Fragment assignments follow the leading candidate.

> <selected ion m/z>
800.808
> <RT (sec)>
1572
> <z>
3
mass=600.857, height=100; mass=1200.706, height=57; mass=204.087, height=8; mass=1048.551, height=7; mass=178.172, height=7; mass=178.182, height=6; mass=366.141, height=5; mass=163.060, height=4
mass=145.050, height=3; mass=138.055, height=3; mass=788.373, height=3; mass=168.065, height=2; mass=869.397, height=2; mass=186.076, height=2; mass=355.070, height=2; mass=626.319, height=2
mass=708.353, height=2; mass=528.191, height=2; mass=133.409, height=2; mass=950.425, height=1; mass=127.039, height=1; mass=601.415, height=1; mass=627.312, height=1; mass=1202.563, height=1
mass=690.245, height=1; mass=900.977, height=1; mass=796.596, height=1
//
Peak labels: 600.857 is y10 2+ | 1200.706 is b11
Proposed peptide: IAVEDSVLLLFSLKNFIHTLK, probability 0.60; or other, probability 0.40
Observed mass: 2399.402 Da

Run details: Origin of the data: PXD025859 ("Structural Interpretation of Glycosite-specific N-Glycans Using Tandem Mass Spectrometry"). Recorded for this sample: organism: Mus musculus; material: brain; treatment: hexosaminidase. Proteins were proteolysed with trypsin. MS instrument: Orbitrap Fusion Lumos | fragmentation: HCD.